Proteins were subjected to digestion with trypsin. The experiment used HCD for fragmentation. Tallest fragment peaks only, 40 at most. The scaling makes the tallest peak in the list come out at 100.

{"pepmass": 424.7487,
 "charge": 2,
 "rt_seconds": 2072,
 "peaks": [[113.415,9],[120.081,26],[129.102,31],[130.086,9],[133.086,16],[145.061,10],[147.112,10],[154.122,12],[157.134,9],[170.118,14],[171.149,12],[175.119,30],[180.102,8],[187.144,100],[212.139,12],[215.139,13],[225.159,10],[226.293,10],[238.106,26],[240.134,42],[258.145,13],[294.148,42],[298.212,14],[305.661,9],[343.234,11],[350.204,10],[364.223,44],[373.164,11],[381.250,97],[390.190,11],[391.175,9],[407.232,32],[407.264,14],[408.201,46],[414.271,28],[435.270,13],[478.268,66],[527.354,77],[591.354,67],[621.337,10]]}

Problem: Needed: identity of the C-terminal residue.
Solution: Lysine, K.

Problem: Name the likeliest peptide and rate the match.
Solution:
* KEIAM(ox)IK 0.85
* ELKAIM(ox)K 0.10

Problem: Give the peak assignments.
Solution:
  527.354 y5-CH4SO
  591.354 y5
  478.268 y4
  240.134 b2-H2O
  407.232 y3
  129.102 y1-H2O
  414.271 y4-CH4SO
  258.145 b2
  343.234 a3
  147.112 y1
  130.086 y1-NH3

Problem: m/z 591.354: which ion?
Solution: The identity of the m/z 591.354 peak is y5: the last 5 residues (IAMIK), charge 1+.